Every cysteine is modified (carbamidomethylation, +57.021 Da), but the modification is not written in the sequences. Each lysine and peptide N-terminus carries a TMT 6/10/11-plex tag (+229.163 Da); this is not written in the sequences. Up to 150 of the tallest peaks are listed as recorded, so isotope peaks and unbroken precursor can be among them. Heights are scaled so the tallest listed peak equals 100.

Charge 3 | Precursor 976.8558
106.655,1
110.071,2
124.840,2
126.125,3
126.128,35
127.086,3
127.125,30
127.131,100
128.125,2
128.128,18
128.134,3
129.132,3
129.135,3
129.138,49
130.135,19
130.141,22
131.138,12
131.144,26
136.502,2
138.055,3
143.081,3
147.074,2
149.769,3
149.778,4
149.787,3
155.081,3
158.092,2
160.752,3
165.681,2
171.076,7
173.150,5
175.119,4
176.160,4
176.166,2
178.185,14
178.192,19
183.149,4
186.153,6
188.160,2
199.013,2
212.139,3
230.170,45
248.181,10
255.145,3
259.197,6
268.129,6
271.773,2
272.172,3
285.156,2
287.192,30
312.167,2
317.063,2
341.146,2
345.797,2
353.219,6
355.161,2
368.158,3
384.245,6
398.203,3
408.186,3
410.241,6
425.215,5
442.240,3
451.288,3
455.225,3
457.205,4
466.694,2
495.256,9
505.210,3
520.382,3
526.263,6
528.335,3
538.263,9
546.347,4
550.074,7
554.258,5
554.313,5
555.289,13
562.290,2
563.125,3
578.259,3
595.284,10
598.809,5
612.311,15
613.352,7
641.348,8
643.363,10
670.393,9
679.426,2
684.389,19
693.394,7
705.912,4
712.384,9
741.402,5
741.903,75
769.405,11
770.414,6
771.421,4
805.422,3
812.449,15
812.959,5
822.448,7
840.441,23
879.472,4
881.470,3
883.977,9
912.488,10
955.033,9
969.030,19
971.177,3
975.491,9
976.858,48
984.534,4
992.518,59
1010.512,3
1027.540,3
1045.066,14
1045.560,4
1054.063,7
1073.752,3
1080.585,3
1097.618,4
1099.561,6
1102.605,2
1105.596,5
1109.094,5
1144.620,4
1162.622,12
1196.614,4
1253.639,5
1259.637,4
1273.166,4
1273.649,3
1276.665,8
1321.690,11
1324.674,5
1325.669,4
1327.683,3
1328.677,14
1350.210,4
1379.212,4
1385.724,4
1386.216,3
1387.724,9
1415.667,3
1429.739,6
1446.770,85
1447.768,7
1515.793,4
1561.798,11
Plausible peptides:
1) GPP[+15.9949]GSAGAP[+15.9949]GKDGLNGLP[+15.9949]GPIGP[+15.9949]P[+15.9949]GPR, probability 0.75
Precursor neutral mass: 2927.546 Da
Interpreted peaks:
reporter ion: 126.125
reporter ion: 126.128
int GP-CO: 127.086
reporter ion: 127.125
reporter ion: 127.131
reporter ion: 128.125
reporter ion: 128.128
reporter ion: 128.134
reporter ion: 129.132
reporter ion: 129.135
reporter ion: 129.138
reporter ion: 130.135
reporter ion: 130.141
reporter ion: 131.138
reporter ion: 131.144
int P[+15.9949]G-CO: 143.081
int GP: 155.081
y1-NH3: 158.092
int P[+15.9949]G: 171.076
y1: 175.119
tag ion: 230.170
y2-NH3: 255.145
a1: 259.197
int PP[+15.9949]G: 268.129
y2: 272.172
int GLN: 285.156
b1: 287.192
y3-NH3: 312.167
int GP[+15.9949]P[+15.9949]G: 341.146
int PP[+15.9949]GS: 355.161
b2: 384.245
int NGLP[+15.9949]: 398.203
y4-NH3: 425.215
y4: 442.240
int P[+15.9949]GSAGA: 457.205
int P[+15.9949]GK: 528.335
y5-NH3: 538.263
b4: 554.313
y5: 555.289
y6-NH3: 595.284
y6: 612.311
a5: 613.352
b5: 641.348
int P[+15.9949]GKD: 643.363
b11++: 684.389
b6: 712.384
b12++: 741.903
b7: 769.405
b7 isotope: 770.414
b7 2nd isotope: 771.421
y8-NH3: 805.422
a8: 812.449
y8: 822.448
b8: 840.441
y9: 879.472
b15++: 883.977
b16++: 912.488
b17++: 969.030
precursor-NH3+++: 971.177
precursor+++: 976.858
y10: 992.518
b10: 1010.512
y19++: 1045.066
y19++ isotope: 1045.560
b19++: 1054.063
y20++: 1080.585
y11: 1105.596
y21++: 1109.094
y22++: 1144.620
y12: 1162.622
y13-NH3: 1259.637
y25++: 1273.166
y13: 1276.665
y26++: 1321.690
y15-NH3: 1429.739
y15: 1446.770
y15 isotope: 1447.768
y16: 1561.798

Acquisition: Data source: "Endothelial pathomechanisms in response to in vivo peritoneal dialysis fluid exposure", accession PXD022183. The analysed material came from Homo sapiens. The proteins had been digested by trypsin. MS instrument: Q Exactive | fragmentation: HCD.